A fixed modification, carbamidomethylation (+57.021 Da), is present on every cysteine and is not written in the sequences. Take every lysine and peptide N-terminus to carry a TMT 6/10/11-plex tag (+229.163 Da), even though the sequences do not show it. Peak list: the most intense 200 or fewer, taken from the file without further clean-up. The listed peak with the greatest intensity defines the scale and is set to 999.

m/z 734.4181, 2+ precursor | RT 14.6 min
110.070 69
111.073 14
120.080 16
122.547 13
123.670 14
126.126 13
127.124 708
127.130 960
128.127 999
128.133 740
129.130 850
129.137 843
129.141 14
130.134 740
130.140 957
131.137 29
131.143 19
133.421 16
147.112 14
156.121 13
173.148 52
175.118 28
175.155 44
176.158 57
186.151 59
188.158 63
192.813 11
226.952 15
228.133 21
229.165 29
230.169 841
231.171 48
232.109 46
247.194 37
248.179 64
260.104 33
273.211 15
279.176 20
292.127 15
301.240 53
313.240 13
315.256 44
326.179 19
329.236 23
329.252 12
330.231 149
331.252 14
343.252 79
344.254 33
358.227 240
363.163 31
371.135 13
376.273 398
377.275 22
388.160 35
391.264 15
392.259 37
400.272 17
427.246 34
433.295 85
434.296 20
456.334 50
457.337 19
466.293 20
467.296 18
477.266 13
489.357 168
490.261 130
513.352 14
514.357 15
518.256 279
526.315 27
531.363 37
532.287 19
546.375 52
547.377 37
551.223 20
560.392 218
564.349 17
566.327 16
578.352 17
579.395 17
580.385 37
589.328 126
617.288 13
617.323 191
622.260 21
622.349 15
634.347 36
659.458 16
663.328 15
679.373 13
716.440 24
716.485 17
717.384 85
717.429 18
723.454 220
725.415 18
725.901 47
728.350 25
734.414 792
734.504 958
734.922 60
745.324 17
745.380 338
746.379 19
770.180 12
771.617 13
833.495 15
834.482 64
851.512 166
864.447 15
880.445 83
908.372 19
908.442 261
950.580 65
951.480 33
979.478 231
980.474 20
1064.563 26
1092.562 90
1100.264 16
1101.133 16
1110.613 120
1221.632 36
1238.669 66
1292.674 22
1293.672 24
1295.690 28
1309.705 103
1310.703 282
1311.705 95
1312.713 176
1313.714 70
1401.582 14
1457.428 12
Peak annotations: y(1) 376.273, y(2) 489.357, y(3) 560.392, y(4) 723.454, y(5) 851.512, y(6) 950.580, y(7) 1110.613, b(1) 358.227, b(2) 518.256, b(3) 617.323, b(4) 745.380, b(5) 908.442, b(6) 979.478, b(7) 1092.562, y(5)-NH3 834.482, b(4)-NH3 728.350, a(1) 330.231, a(2) 490.261, a(3) 589.328, a(4) 717.384, a(5) 880.445, a(6) 951.480, a(7) 1064.563, p-H2O²⁺ 725.415, p-NH3²⁺ 725.901, p²⁺ 734.414, VQ internal 228.133, CV-CO internal 232.109, CV internal 260.104, QY internal 292.127, QYA internal 363.163, CVQ internal 388.160, CVQY internal 551.223, whole tag 230.169, reporter ion 126.126, reporter ion 127.124, reporter ion 127.130, reporter ion 128.127, reporter ion 128.133, reporter ion 129.130, reporter ion 129.137, reporter ion 129.141, reporter ion 130.134, reporter ion 130.140, reporter ion 131.137, reporter ion 131.143, whole tag+i 231.171, y(1)+i 377.275, p²⁺+i 734.922, b(4)+i 746.379, b(6)+i 980.474
Rank 1: QCVQYALK [99%]
Mods: only the fixed ones
Molecular formula: C60[13C]8H112N14[15N]2O17S
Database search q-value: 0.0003
Measured neutral mass: 1466.822 Da
Order not fixed by the main ion series: none

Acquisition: Protease for the digest: trypsin. Spectra were acquired by HCD fragmentation.